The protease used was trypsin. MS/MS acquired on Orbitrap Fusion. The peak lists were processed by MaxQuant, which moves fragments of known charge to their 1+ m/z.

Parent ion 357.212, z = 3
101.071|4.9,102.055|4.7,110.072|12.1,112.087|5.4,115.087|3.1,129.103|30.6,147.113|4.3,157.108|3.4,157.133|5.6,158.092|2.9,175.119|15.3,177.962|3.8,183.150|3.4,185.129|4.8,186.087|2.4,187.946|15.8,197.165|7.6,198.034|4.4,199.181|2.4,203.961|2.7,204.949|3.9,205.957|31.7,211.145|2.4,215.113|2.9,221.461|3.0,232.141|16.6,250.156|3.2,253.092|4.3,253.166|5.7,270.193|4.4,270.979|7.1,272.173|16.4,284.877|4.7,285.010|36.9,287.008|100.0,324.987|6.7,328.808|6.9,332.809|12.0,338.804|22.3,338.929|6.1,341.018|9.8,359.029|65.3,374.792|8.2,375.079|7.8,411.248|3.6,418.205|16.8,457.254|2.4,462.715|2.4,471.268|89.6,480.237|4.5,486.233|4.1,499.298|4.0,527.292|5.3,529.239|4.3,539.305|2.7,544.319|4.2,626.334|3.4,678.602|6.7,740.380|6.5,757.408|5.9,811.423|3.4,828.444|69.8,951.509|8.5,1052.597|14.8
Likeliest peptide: KLANSQRPR
Probability: 99%
Theoretical neutral mass: 1068.6152 Da | Matched intensity: 30% | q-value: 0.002 | Order not shown by the fragments: N4-R7
Peaks accounted for:
101.071|4.9 "Q immonium",102.055|4.7 "?",110.072|12.1 "?",112.087|5.4 "R-NH3 immonium",115.087|3.1 "?",129.103|30.6 "?",147.113|4.3 "?",157.108|3.4 "y1-H2O+",157.133|5.6 "?",158.092|2.9 "y1-NH3+",175.119|15.3 "y1+",177.962|3.8 "?",183.150|3.4 "?",185.129|4.8 "?",186.087|2.4 "?",187.946|15.8 "?",197.165|7.6 "?",198.034|4.4 "?",199.181|2.4 "?",203.961|2.7 "?",204.949|3.9 "?",205.957|31.7 "?",211.145|2.4 "?",215.113|2.9 "?",221.461|3.0 "?",232.141|16.6 "?",250.156|3.2 "?",253.092|4.3 "?",253.166|5.7 "?",270.193|4.4 "?",270.979|7.1 "?",272.173|16.4 "y2+",284.877|4.7 "?",285.010|36.9 "?",287.008|100.0 "?",324.987|6.7 "?",328.808|6.9 "?",332.809|12.0 "?",338.804|22.3 "?",338.929|6.1 "?",341.018|9.8 "?",359.029|65.3 "?",374.792|8.2 "?",375.079|7.8 "?",411.248|3.6 "y3-NH3+",418.205|16.8 "?",457.254|2.4 "?",462.715|2.4 "?",471.268|89.6 "y8++",480.237|4.5 "?",486.233|4.1 "?",499.298|4.0 "?",527.292|5.3 "?",529.239|4.3 "?",539.305|2.7 "y4-NH3+",544.319|4.2 "?",626.334|3.4 "y5-NH3+",678.602|6.7 "?",740.380|6.5 "y6-NH3+",757.408|5.9 "y6+",811.423|3.4 "y7-NH3+",828.444|69.8 "y7+",951.509|8.5 "?",1052.597|14.8 "?"